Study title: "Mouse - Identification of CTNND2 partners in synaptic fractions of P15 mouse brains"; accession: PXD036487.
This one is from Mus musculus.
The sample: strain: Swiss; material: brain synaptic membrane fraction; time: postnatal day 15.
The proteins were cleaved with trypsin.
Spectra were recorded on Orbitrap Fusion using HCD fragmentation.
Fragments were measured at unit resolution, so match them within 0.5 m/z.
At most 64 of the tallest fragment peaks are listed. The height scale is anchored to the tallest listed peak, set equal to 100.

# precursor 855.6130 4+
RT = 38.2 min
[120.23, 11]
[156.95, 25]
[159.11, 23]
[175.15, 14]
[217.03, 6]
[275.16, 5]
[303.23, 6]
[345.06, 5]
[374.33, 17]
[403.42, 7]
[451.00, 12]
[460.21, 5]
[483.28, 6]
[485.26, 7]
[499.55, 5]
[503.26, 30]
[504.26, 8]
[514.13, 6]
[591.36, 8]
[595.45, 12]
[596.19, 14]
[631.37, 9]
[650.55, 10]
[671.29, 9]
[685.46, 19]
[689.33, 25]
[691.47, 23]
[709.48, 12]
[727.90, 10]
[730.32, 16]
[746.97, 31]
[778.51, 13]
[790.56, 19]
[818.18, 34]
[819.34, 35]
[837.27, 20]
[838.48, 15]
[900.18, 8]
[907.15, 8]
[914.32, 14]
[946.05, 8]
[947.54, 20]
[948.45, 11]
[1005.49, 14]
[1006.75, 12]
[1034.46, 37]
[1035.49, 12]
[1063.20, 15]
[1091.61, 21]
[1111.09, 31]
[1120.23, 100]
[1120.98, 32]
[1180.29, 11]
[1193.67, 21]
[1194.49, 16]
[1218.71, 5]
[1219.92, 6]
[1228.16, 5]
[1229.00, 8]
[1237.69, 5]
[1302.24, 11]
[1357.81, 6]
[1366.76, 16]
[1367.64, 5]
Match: YNTQRAERETQDSGSGNDDGGFSEEWEAQR (very high)
Formula: C138H203N45O58; Monoisotopic mass: 3418.4319 Da; Bond coverage: 13 of 29; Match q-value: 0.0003; Order not fixed by the main ion series: Y1-S13, G14-D18
Assigned peaks: 1120.23 -> b21^2; 1034.46 -> y8; 819.34 -> b14^2 or b23-H2O^3; 818.18 -> y6; 1111.09 -> b21-H2O^2; 746.97 -> b12^2 or b21^3; 503.26 -> y4; 689.33 -> y5; 159.11 -> imm(W); 1091.61 -> b20^2; 1193.67 -> b22^2; 947.54 -> y7; 790.56 -> b13^2; 374.33 -> y3; 1063.20 -> b19^2; 1005.49 -> b18^2; 175.15 -> y1; 1035.49 -> y8 isotope; 948.45 -> y7 isotope; 120.23 -> imm(F); 671.29 -> y5-H2O; 591.36 -> y9^2; 504.26 -> y4 isotope; 485.26 -> y4-H2O; 303.23 -> y2; 345.06 -> y5^2; 1228.16 -> b23-H2O^2